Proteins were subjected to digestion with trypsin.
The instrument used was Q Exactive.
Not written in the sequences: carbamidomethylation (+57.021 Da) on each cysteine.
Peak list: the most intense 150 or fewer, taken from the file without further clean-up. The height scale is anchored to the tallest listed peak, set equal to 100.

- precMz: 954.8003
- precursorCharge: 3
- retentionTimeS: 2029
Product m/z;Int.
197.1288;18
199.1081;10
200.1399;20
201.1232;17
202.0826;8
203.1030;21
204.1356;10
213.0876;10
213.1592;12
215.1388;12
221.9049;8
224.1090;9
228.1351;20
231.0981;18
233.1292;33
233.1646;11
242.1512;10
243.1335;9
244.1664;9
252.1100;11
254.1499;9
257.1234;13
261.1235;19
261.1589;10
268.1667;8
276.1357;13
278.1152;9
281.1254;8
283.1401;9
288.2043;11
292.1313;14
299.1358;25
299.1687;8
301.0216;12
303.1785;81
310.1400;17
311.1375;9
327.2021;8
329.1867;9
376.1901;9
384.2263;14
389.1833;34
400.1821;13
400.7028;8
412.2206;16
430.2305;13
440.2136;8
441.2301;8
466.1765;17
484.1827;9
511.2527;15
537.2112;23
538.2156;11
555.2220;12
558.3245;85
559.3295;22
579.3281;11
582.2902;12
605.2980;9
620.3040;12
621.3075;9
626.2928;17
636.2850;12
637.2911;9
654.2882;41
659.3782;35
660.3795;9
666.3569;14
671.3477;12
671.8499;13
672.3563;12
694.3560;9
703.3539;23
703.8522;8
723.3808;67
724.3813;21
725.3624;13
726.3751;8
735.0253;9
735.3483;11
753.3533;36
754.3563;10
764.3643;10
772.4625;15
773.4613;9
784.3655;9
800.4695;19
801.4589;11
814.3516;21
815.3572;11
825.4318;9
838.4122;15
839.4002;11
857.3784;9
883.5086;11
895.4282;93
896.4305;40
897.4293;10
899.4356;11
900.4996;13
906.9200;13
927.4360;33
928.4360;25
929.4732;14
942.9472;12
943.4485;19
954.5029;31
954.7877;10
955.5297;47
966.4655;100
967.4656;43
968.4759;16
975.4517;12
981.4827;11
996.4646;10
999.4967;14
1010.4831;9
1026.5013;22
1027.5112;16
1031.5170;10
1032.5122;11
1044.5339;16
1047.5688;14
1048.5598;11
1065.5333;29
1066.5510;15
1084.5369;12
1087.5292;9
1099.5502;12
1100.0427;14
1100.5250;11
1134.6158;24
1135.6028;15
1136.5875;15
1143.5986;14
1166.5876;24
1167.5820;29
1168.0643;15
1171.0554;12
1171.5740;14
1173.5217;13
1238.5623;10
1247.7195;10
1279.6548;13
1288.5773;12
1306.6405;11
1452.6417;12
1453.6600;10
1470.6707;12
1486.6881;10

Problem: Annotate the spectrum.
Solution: 558.32 y5, 659.38 y6 +T, 772.46 y7 +L, 900.50 y8 +Q, 1047.57 y9 +F, 1134.62 y10 +S, 1247.72 y11 +L, 252.11 b3 +GHG, 814.35 b8, 927.44 b9 +I, 1026.50 b10 +V, 1173.52 b11 +M(ox), 1288.58 b12 +D, 1486.69 b14 +PT, 883.51 y8-NH3, 636.29 b12-NH3++, 899.44 a9, 559.33 y5 isotope, 660.38 y6 isotope, 773.46 y7 isotope, 815.36 b8 isotope, 928.44 b9 isotope, 1027.51 b10 isotope

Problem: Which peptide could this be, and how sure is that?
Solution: GHGLGNDYIVM(ox)DPTELSFQLTPSNIK (0.90)

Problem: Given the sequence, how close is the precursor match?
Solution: With a calculated m/z of 954.8041, the error comes to -4.0 ppm.

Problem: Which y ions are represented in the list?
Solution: y5, y6, y7, y8, y9, y10 and y11.

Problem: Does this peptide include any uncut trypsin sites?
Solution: The peptide contains none.